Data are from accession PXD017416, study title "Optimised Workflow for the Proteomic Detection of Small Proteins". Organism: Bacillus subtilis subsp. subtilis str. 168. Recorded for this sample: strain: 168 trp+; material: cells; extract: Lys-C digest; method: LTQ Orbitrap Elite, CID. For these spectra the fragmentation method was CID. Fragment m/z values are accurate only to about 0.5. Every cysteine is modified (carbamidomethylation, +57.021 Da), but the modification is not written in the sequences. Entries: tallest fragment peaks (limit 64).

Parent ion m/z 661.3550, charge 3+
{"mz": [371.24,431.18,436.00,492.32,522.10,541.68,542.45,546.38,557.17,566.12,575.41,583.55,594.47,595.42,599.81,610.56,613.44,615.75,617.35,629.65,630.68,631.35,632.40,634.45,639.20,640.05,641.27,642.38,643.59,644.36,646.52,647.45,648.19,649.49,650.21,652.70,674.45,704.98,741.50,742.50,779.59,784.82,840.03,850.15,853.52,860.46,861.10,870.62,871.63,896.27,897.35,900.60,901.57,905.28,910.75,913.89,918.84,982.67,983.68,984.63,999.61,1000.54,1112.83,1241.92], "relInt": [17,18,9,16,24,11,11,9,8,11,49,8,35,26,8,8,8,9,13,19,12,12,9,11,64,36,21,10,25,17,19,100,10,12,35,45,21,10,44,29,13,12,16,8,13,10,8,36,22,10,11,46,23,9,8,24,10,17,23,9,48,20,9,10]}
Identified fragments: 575.41 -> b4 | 999.61 -> b8 | 900.60 -> b7 | 741.50 -> y5 | 870.62 -> y6 | 594.47 -> y4 | 913.89 -> y14++ | 983.68 -> y7 | 901.57 -> b7 isotope | 871.63 -> y6 isotope | 674.45 -> b5 | 1000.54 -> b8 isotope | 840.03 -> y13++ | 853.52 -> y6-NH3 | 918.84 -> b14++ | 984.63 -> y7 isotope | 1112.83 -> b9 | 436.00 -> y6++ | 557.17 -> b9++
Suggested sequence: (+43.01)-LFDRVPEVLEFYQRK
Est. probability: 0.85
Modifications: carbamylation on the N-terminus; Formula: C92H140N24O25; Precursor mass error: +0.5 ppm; Backbone bonds with an ion: 10 of 14; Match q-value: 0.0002; Species: Bacillus subtilis